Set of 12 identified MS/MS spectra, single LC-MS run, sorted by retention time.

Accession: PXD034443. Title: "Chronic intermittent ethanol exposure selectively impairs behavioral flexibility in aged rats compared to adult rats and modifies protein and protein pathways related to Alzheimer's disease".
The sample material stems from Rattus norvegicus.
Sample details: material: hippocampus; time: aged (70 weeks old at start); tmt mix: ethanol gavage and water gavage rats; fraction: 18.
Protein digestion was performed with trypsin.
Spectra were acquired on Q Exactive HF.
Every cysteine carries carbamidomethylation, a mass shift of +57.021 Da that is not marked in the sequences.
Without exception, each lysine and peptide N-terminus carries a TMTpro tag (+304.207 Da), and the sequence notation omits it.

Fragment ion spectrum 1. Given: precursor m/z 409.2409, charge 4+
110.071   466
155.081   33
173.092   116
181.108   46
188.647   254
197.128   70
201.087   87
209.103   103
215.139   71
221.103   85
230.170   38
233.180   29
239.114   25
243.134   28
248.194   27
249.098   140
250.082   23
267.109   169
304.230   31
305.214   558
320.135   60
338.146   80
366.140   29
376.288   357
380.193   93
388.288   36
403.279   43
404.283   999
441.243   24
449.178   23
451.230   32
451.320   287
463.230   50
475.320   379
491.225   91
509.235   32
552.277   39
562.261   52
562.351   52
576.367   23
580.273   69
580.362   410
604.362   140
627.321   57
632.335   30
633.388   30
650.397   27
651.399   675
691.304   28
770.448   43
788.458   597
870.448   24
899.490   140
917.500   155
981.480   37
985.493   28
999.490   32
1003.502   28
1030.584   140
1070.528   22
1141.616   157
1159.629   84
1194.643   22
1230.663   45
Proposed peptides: {"VAEIEHAEK": "99%"}
Peak annotations: immonium H = 110.071; int(AE-28) = 173.092; int(HA-28) = 181.108; int(AE) = 201.087; int(HA) = 209.103; int(EI-28) = 215.139; int(EH-28) = 239.114; int(EI) = 243.134; int(EH-18) = 249.098; int(EH) = 267.109; intact tag = 305.214; int(EHA-18) = 320.135; int(EHA) = 338.146; a1 = 376.288; int(IEH) = 380.193; b1 = 404.283; int(IEHA) = 451.230; y1 = 451.320; b2 = 475.320; int(EIEH) = 509.235; y2-18 = 562.351; a3 = 576.367; y2 = 580.362; b3 = 604.362; y3-18 = 633.388; y3 = 651.399; y4-18 = 770.448; y4 = 788.458; y5-18 = 899.490; y5 = 917.500; y6 = 1030.584; y7-18 = 1141.616; y7 = 1159.629; y8 = 1230.663

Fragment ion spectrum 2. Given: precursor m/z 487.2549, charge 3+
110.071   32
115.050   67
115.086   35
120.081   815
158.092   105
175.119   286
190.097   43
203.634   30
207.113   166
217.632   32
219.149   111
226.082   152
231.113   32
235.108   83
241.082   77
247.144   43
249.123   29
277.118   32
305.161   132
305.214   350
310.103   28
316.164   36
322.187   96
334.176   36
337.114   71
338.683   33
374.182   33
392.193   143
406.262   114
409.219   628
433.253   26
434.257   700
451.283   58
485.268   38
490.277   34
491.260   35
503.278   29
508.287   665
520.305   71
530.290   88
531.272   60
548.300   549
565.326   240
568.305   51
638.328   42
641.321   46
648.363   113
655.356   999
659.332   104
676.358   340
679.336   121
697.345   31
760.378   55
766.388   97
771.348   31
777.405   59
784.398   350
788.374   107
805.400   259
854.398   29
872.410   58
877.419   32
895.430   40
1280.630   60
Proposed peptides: {"ENQEFVSFR": "99%"}
Peak annotations: immonium F = 120.081; y1-17 = 158.092; y1 = 175.119; int(SF-28) = 207.113; int(FV-28) = 219.149; int(SF) = 235.108; int(FV) = 247.144; int(EF-28) = 249.123; int(EF) = 277.118; y2-17 = 305.161; intact tag = 305.214; int(FVS-18) = 316.164; y2 = 322.187; int(FVS) = 334.176; y3-17 = 392.193; a1 = 406.262; y3 = 409.219; b1 = 434.257; y4-18 = 490.277; y4-17 = 491.260; y4 = 508.287; a2 = 520.305; b2-18 = 530.290; b2-17 = 531.272; b2 = 548.300; y5-17 = 638.328; a3 = 648.363; y5 = 655.356; b3-17 = 659.332; b3 = 676.358; y6-18 = 766.388; a4 = 777.405; y6 = 784.398; b4-17 = 788.374; b4 = 805.400; y7-17 = 895.430

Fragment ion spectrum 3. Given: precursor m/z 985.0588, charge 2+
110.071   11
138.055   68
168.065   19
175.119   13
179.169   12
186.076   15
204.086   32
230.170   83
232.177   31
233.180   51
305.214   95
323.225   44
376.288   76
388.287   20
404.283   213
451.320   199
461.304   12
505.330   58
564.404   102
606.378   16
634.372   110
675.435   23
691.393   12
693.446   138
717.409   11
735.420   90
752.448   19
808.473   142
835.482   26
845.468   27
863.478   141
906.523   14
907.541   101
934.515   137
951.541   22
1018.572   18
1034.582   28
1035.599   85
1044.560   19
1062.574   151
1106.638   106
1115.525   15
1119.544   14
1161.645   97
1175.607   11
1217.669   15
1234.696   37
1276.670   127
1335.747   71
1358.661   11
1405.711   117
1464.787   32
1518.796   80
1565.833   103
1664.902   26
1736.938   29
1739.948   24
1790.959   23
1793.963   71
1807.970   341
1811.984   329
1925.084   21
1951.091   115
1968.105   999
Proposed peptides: {"VTETQAQVDELK": "99%"}
Peak annotations: intact tag = 305.214; a1 = 376.288; b1 = 404.283; y1 = 451.320; b2 = 505.330; y2 = 564.404; a3 = 606.378; b3 = 634.372; y3-18 = 675.435; y3 = 693.446; b4-18 = 717.409; b4 = 735.420; y4 = 808.473; a5 = 835.482; b5-18 = 845.468; b5 = 863.478; a6 = 906.523; y5 = 907.541; b6 = 934.515; y6-17 = 1018.572; a7 = 1034.582; y6 = 1035.599; b7-18 = 1044.560; b7 = 1062.574; y7 = 1106.638; b8 = 1161.645; y8-17 = 1217.669; y8 = 1234.696; b9 = 1276.670; y9 = 1335.747; b10 = 1405.711; y10 = 1464.787; b11 = 1518.796; y11 = 1565.833

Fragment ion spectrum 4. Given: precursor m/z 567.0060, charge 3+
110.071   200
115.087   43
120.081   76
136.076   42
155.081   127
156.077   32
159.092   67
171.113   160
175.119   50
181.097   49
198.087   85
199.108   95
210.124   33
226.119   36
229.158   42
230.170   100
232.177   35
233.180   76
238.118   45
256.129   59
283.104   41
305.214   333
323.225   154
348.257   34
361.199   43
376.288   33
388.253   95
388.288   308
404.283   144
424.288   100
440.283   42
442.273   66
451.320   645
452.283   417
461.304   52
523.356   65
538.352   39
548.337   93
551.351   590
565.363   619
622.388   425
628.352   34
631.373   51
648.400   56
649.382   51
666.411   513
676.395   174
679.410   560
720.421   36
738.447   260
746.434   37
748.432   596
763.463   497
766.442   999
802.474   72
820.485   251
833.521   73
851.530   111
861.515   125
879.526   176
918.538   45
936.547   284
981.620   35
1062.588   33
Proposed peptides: {"FVAGSLGPTNK": "99%"}
Peak annotations: immonium F = 120.081; int(GP) = 155.081; int(VA) = 171.113; int(PT-18) = 181.097; int(PT) = 199.108; int(GPT-18) = 238.118; int(GPT) = 256.129; intact tag = 305.214; a1 = 424.288; y1 = 451.320; b1 = 452.283; a2 = 523.356; y2-17 = 548.337; b2 = 551.351; y2 = 565.363; b3 = 622.388; y3-18 = 648.400; y3-17 = 649.382; y3 = 666.411; b4 = 679.410; a5 = 738.447; y4-17 = 746.434; b5-18 = 748.432; y4 = 763.463; b5 = 766.442; y5-18 = 802.474; y5 = 820.485; a6 = 851.530; b6-18 = 861.515; b6 = 879.526; b7-18 = 918.538; b7 = 936.547

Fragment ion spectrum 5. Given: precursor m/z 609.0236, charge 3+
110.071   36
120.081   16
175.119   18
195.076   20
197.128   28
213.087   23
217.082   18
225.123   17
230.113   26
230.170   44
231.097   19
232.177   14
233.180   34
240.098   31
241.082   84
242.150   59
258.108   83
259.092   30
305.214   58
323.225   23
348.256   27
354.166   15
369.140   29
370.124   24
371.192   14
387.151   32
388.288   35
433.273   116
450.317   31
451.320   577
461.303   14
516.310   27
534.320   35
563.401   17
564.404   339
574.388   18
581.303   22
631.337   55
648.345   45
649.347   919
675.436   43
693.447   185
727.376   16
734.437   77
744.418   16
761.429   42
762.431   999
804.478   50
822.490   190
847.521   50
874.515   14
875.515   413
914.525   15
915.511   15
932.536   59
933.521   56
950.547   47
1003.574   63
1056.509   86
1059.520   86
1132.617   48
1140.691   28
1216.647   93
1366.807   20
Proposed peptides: {"QTDLLQEELK": "99%"}
Peak annotations: int(TD) = 217.082; int(QE-28) = 230.113; int(EE-28) = 231.097; int(QE-18) = 240.098; int(EE-18) = 241.082; int(LQ) = 242.150; int(QE) = 258.108; int(EE) = 259.092; intact tag = 305.214; int(QEE-18) = 369.140; int(LQE) = 371.192; int(QEE) = 387.151; b1 = 433.273; y1 = 451.320; b2-18 = 516.310; b2 = 534.320; y2 = 564.404; b3-18 = 631.337; b3 = 649.347; y3-18 = 675.436; y3 = 693.447; a4 = 734.437; b4-18 = 744.418; b4 = 762.431; y4-18 = 804.478; y4 = 822.490; a5 = 847.521; b5 = 875.515; y5-18 = 932.536; y5-17 = 933.521; y5 = 950.547; b6 = 1003.574; b7 = 1132.617

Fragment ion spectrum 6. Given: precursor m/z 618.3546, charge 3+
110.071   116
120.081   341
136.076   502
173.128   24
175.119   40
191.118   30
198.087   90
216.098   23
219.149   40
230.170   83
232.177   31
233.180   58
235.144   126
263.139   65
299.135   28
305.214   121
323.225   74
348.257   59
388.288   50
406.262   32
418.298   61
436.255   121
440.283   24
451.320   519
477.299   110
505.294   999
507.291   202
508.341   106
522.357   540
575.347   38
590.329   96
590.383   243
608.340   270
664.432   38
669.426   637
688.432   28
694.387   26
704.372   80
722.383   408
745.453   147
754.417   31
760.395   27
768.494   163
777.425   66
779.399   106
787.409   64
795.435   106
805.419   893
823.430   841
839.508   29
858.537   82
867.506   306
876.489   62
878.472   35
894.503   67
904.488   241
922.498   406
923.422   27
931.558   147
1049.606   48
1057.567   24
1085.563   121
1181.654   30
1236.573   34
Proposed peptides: {"MATNTVYVFAK": "99%"}
Peak annotations: immonium F = 120.081; immonium Y = 136.076; int(TN-18) = 198.087; int(TN) = 216.098; int(VY-28) = 235.144; int(VY) = 263.139; intact tag = 305.214; b1 = 436.255; y1 = 451.320; b2 = 507.291; y2 = 522.357; b3-18 = 590.329; b3 = 608.340; y3 = 669.426; a4 = 694.387; b4-18 = 704.372; b4 = 722.383; y4 = 768.494; a5 = 795.435; b5-18 = 805.419; b5 = 823.430; a6 = 894.503; b6-18 = 904.488; b6 = 922.498; y5 = 931.558; a7 = 1057.567; b7 = 1085.563

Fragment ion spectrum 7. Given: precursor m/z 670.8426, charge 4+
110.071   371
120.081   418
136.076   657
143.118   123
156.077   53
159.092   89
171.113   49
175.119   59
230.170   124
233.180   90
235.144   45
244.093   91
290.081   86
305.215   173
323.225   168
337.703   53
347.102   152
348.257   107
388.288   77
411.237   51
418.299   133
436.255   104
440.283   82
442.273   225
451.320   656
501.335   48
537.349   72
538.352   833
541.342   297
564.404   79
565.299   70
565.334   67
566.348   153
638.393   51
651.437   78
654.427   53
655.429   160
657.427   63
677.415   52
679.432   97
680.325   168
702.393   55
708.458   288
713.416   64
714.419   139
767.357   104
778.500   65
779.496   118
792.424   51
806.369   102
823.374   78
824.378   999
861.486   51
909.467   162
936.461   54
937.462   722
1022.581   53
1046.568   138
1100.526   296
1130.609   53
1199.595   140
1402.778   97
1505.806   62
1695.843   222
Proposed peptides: {"MEDSGIYVCEGINEAGISK": "99%"}
Peak annotations: immonium Y = 136.076; int(GI-28) = 143.118; int(GI) = 171.113; int(NE) = 244.093; int(CE) = 290.081; intact tag = 305.215; int(CEG) = 347.102; b1 = 436.255; y1 = 451.320; y2 = 538.352; b2 = 565.299; y3 = 651.437; b3 = 680.325; y4 = 708.458; b4 = 767.357; y5 = 779.496; b5-18 = 806.369; b5 = 824.378; a6 = 909.467; b6 = 937.462; y7 = 1022.581; b7 = 1100.526; b8 = 1199.595

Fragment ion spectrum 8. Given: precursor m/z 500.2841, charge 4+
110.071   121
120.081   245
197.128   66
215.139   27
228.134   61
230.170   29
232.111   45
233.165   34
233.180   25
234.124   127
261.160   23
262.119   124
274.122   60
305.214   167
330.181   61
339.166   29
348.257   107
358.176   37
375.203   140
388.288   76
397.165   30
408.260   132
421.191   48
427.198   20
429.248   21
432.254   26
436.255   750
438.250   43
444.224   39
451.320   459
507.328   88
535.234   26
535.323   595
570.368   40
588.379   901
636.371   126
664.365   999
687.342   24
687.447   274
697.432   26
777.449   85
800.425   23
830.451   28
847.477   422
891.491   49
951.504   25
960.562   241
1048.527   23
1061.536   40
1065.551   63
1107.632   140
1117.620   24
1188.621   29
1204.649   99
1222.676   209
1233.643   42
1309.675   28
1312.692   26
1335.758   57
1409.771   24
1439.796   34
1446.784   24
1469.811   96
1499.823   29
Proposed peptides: {"MVEINFLCVHK": "99%"}
Peak annotations: immonium H = 110.071; immonium F = 120.081; int(IN) = 228.134; int(FL-28) = 233.165; int(NF-28) = 234.124; int(FL) = 261.160; int(NF) = 262.119; int(LC) = 274.122; intact tag = 305.214; int(INF) = 375.203; int(CVH) = 397.165; a1 = 408.260; int(FLC) = 421.191; b1 = 436.255; y1 = 451.320; a2 = 507.328; int(NFLC) = 535.234; b2 = 535.323; y2-18 = 570.368; y2 = 588.379; a3 = 636.371; b3 = 664.365; y3 = 687.447; b4 = 777.449; y4-17 = 830.451; y4 = 847.477; b5 = 891.491; y5 = 960.562; y6 = 1107.632; y7-17 = 1204.649; y9-17 = 1446.784

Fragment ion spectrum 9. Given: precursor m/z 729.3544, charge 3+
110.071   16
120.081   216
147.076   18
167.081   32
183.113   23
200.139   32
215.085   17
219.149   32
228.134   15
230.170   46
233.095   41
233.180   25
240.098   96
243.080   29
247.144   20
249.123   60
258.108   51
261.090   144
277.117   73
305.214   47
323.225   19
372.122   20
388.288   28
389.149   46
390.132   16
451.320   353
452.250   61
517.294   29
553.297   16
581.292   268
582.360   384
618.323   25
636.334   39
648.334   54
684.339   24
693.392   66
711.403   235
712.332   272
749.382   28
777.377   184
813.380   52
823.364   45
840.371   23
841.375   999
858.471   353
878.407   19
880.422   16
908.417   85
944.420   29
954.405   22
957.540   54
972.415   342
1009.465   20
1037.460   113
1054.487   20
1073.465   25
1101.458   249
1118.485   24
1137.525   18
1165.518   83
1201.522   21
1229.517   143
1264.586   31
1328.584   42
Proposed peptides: {"M[+15.9949]EMEMEQVFEMK": "99%"}
Peak annotations: immonium F = 120.081; int(QV-28) = 200.139; int(VF-28) = 219.149; int(QV) = 228.134; int(EM-28) = 233.095; int(EQ-18) = 240.098; int(EM-18) = 243.080; int(VF) = 247.144; int(FE-28) = 249.123; int(EQ) = 258.108; int(EM) = 261.090; int(FE) = 277.117; intact tag = 305.214; int(EME-18) = 372.122; int(MEQ) = 389.149; int(EME) = 390.132; y1 = 451.320; b1 = 452.250; b2-64 = 517.294; a2 = 553.297; b2 = 581.292; y2 = 582.360; b3-64 = 648.334; a3 = 684.339; y3-18 = 693.392; y3 = 711.403; b3 = 712.332; b4-64 = 777.377; a4 = 813.380; b4-18 = 823.364; b4 = 841.375; y4 = 858.471; b5-64 = 908.417; a5 = 944.420; b5-18 = 954.405; y5 = 957.540; b5 = 972.415; b6-64 = 1037.460; a6 = 1073.465; b6 = 1101.458; b7-64 = 1165.518; a7 = 1201.522; b7 = 1229.517; b8-64 = 1264.586; b8 = 1328.584

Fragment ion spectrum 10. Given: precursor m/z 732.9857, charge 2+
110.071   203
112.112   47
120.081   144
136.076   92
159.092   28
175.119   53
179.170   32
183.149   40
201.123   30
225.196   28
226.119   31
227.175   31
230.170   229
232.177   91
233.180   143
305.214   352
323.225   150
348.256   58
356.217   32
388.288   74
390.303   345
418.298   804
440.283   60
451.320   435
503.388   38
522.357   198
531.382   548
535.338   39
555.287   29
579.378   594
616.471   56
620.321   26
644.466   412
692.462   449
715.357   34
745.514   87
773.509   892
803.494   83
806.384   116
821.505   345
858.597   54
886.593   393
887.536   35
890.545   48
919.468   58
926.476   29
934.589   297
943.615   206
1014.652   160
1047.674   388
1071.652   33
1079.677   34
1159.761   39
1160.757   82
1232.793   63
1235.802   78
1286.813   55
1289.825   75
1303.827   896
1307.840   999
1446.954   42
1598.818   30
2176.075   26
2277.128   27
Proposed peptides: {"ILLEIGAK": "99%"}
Peak annotations: int(LL) = 227.175; intact tag = 305.214; int(LLE) = 356.217; a1 = 390.303; b1 = 418.298; y1 = 451.320; a2 = 503.388; y2 = 522.357; b2 = 531.382; y3 = 579.378; a3 = 616.471; b3 = 644.466; y4 = 692.462; a4 = 745.514; b4 = 773.509; y5-18 = 803.494; y5 = 821.505; a5 = 858.597; b5 = 886.593; y6 = 934.589; b6 = 943.615; b7 = 1014.652; y7 = 1047.674

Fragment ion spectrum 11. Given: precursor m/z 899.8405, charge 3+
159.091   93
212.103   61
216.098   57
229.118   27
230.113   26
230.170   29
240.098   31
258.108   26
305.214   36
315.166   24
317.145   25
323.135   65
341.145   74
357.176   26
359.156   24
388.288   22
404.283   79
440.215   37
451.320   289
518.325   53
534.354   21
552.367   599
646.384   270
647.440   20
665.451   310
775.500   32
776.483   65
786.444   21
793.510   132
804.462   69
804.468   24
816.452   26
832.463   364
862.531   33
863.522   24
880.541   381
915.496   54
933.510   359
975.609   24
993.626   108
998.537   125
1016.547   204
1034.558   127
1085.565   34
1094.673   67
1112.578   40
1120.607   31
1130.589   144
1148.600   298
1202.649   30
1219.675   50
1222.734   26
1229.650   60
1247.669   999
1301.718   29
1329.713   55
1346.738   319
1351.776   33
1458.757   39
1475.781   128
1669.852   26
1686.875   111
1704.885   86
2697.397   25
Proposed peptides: {"VNQWTTNVVEQTLSQLTK": "99%"}
Peak annotations: immonium W = 159.091; int(QT-18) = 212.103; int(TN) = 216.098; int(VE) = 229.118; int(QT) = 230.113; int(EQ-18) = 240.098; int(EQ) = 258.108; intact tag = 305.214; int(TNV) = 315.166; int(TTN) = 317.145; int(EQT-18) = 341.145; int(VEQ) = 357.176; int(EQT) = 359.156; b1 = 404.283; y1 = 451.320; b2 = 518.325; y2-18 = 534.354; y2 = 552.367; b3 = 646.384; y3-18 = 647.440; y3 = 665.451; y4-18 = 775.500; y4-17 = 776.483; y4 = 793.510; a4 = 804.468; b4 = 832.463; y5-18 = 862.531; y5-17 = 863.522; y5 = 880.541; b5-18 = 915.496; b5 = 933.510; y6-18 = 975.609; y6 = 993.626; b6-18 = 1016.547; b6 = 1034.558; y7 = 1094.673; a7 = 1120.607; b7-18 = 1130.589; b7 = 1148.600; a8 = 1219.675; y8 = 1222.734; b8-18 = 1229.650; b8 = 1247.669; b9-17 = 1329.713; b9 = 1346.738; y9 = 1351.776; b10-17 = 1458.757; b10 = 1475.781; b12-18 = 1686.875; b12 = 1704.885

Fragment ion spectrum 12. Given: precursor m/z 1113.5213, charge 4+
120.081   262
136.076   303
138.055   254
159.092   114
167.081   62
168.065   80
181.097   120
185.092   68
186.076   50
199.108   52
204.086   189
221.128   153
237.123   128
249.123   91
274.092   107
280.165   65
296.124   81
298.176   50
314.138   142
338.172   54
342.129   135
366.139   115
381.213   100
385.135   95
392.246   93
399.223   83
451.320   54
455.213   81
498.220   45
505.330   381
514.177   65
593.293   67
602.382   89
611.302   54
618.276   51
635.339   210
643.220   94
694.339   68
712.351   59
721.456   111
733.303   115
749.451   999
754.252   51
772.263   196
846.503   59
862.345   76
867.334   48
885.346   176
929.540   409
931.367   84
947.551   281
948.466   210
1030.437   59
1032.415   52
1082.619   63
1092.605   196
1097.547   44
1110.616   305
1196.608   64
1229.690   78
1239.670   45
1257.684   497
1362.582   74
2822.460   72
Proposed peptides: {"SLPFPTYFPDGDEEELPEDLYDESVWQPSEPSITFA": "90%"}
Peak annotations: immonium F = 120.081; immonium Y = 136.076; immonium W = 159.092; int(PS-18) = 167.081; int(PT-18) = 181.097; int(PS) = 185.092; int(PT) = 199.108; int(TF-28) = 221.128; y2 = 237.123; int(TF) = 249.123; int(PSI-18) = 280.165; int(PSI) = 298.176; y3 = 338.172; int(PED) = 342.129; int(PDGD) = 385.135; b1 = 392.246; int(PSIT) = 399.223; int(LPED) = 455.213; int(PSEPS) = 498.220; b2 = 505.330; int(PDGDE) = 514.177; b3 = 602.382; int(PSEPSI) = 611.302; int(PEDLY) = 618.276; y6 = 635.339; int(PDGDEE) = 643.220; a4 = 721.456; int(PEDLYD) = 733.303; b4 = 749.451; b5 = 846.503; b6-18 = 929.540; b6 = 947.551; y9 = 948.466; a7 = 1082.619; b7-18 = 1092.605; b7 = 1110.616; a8 = 1229.690; b8-18 = 1239.670; b8 = 1257.684